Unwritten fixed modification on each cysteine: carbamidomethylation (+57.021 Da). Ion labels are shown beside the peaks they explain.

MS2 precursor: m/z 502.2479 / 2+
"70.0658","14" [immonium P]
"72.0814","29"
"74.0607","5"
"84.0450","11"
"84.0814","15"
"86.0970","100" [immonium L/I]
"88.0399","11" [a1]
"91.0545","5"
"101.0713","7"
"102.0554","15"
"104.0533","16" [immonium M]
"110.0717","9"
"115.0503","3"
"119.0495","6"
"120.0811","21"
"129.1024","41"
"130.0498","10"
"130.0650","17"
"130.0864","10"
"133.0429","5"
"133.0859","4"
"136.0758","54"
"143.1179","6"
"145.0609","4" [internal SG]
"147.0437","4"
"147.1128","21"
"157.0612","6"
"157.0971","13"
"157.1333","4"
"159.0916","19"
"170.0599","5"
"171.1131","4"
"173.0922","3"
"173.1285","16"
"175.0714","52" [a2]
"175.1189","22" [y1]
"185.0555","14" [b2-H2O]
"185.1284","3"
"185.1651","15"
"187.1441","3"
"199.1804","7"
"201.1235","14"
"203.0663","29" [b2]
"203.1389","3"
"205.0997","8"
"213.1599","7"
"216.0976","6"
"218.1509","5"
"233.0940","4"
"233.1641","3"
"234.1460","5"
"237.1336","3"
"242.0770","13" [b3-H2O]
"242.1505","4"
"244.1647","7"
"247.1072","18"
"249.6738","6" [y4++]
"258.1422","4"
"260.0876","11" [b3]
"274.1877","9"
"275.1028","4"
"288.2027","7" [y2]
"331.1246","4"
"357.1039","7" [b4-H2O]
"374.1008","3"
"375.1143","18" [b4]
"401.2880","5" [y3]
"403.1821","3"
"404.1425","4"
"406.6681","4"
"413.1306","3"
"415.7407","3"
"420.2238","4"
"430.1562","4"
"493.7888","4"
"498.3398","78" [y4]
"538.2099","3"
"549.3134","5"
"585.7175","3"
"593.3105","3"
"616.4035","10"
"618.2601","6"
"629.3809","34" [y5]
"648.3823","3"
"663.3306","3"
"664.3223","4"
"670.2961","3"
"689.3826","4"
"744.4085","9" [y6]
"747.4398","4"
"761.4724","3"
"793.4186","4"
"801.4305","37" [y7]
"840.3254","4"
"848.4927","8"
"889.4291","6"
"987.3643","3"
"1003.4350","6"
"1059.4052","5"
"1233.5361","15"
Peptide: DSGDMPLLR (very strong)
Modifications: none
Calculated monoisotopic mass: 1002.4804 Da
Share of listed intensity explained: 43%
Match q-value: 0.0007
Neutral mass: 1002.481 Da
Order taken from the database: D1-S2

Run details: The sample material stems from Arabidopsis thaliana. Experimental condition: strain: Col-0; material: root; treatment: biotin 150 µM, 1 h; extract: streptavidin pull-down of biotinylated proteins. The protease here was trypsin. The spectra were recorded on Q Exactive HF. Multiply charged fragments may be listed at their singly charged m/z, since the data were charge-deconvoluted.